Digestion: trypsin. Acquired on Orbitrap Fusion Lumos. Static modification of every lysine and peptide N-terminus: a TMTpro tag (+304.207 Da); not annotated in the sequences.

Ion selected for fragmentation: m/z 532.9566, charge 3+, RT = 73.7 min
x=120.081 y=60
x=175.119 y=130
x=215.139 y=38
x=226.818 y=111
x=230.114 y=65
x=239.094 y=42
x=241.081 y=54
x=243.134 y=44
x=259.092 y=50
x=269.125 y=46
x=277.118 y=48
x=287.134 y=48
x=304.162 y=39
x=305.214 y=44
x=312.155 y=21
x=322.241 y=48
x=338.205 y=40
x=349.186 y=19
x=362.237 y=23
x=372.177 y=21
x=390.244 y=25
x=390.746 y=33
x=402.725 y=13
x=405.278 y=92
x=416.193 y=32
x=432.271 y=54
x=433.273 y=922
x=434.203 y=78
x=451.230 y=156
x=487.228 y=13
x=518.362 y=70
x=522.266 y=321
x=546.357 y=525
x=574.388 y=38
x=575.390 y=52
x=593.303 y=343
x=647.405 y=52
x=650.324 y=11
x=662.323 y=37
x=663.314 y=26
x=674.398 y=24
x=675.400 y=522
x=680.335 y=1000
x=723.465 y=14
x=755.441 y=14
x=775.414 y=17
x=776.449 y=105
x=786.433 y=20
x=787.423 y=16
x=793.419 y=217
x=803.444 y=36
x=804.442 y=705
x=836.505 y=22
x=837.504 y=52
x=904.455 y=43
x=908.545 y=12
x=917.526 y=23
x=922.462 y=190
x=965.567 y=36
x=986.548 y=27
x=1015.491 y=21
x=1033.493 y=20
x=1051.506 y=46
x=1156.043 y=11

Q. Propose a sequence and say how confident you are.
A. QIEEISAAFER
Confidence: near certain, 99%

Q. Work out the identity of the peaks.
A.
F immonium	120.081
y1	175.119
internal IE-CO	215.139
internal SAA	230.114
internal EE-H2O	241.081
internal IE	243.134
internal EE	259.092
internal FE	277.118
y2-NH3	287.134
y2	304.162
whole tag	305.214
internal IEE	372.177
a1	405.278
b1	433.273
y3-NH3	434.203
y3	451.230
a2	518.362
y4	522.266
b2	546.357
y5	593.303
a3	647.405
y6-H2O	662.323
y6-NH3	663.314
b3	675.400
y6	680.335
y7-H2O	775.414
a4	776.449
b4-H2O	786.433
y7	793.419
b4	804.442
y8-H2O	904.455
b5	917.526
y8	922.462
b6-H2O	986.548
y9-H2O	1033.493
y9	1051.506

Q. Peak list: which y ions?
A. y1, y2, y3, y4, y5, y6, y7, y8 and y9.

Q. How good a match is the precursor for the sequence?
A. The expected m/z is 532.9566, making the error 0.0 ppm.

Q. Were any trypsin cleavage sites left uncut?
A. None present.